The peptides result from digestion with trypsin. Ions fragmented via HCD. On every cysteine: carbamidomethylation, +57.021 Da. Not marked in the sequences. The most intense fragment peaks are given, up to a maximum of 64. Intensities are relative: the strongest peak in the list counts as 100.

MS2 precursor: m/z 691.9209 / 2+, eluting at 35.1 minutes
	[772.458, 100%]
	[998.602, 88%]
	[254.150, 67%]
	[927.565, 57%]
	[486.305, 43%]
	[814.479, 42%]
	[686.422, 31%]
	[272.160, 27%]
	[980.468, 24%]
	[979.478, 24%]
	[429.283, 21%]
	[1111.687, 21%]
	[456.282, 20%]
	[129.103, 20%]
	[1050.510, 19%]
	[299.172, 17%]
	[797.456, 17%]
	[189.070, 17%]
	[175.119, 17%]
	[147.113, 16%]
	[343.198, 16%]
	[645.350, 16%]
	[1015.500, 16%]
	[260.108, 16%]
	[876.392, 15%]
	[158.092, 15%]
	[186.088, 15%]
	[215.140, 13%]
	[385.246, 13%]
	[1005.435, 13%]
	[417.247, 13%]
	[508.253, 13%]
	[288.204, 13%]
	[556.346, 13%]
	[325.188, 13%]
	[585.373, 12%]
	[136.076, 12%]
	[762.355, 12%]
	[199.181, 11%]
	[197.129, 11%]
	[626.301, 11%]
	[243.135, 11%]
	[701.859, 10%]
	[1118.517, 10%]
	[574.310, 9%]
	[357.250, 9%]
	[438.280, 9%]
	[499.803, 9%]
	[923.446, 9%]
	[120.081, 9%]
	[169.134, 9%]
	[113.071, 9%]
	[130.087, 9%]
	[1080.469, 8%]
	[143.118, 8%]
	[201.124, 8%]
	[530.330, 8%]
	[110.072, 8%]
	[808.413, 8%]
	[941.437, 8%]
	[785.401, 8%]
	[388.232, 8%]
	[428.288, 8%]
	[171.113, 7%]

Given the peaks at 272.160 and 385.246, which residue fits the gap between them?
It works out to 113.086, which fits leucine or isoleucine (L/I) (residue mass 113.084).

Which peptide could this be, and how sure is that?
GTLIAIQTVGPGKK (confident, 99%)

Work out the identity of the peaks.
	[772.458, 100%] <?>
	[998.602, 88%] <y10>
	[254.150, 67%] <b3-H2O>
	[927.565, 57%] <y9>
	[486.305, 43%] <y5>
	[814.479, 42%] <y8>
	[686.422, 31%] <y7>
	[272.160, 27%] <b3>
	[980.468, 24%] <?>
	[979.478, 24%] <?>
	[429.283, 21%] <y4>
	[1111.687, 21%] <y11>
	[456.282, 20%] <b5>
	[129.103, 20%] <y1-H2O>
	[1050.510, 19%] <?>
	[299.172, 17%] <?>
	[797.456, 17%] <y8-NH3>
	[189.070, 17%] <?>
	[175.119, 17%] <?>
	[147.113, 16%] <y1>
	[343.198, 16%] <internal IQT>
	[645.350, 16%] <?>
	[1015.500, 16%] <?>
	[260.108, 16%] <?>
	[876.392, 15%] <?>
	[158.092, 15%] <?>
	[186.088, 15%] <?>
	[215.140, 13%] <internal TL>
	[385.246, 13%] <b4>
	[1005.435, 13%] <?>
	[417.247, 13%] <?>
	[508.253, 13%] <?>
	[288.204, 13%] <?>
	[556.346, 13%] <y11++>
	[325.188, 13%] <internal IQT-H2O>
	[585.373, 12%] <y6>
	[136.076, 12%] <?>
	[762.355, 12%] <?>
	[199.181, 11%] <?>
	[197.129, 11%] <internal TL-H2O>
	[626.301, 11%] <?>
	[243.135, 11%] <?>
	[701.859, 10%] <?>
	[1118.517, 10%] <?>
	[574.310, 9%] <?>
	[357.250, 9%] <a4>
	[438.280, 9%] <?>
	[499.803, 9%] <y10++>
	[923.446, 9%] <?>
	[120.081, 9%] <?>
	[169.134, 9%] <?>
	[113.071, 9%] <?>
	[130.087, 9%] <y1-NH3>
	[1080.469, 8%] <?>
	[143.118, 8%] <?>
	[201.124, 8%] <internal TV>
	[530.330, 8%] <?>
	[110.072, 8%] <?>
	[808.413, 8%] <?>
	[941.437, 8%] <?>
	[785.401, 8%] <?>
	[388.232, 8%] <?>
	[428.288, 8%] <a5>
	[171.113, 7%] <?>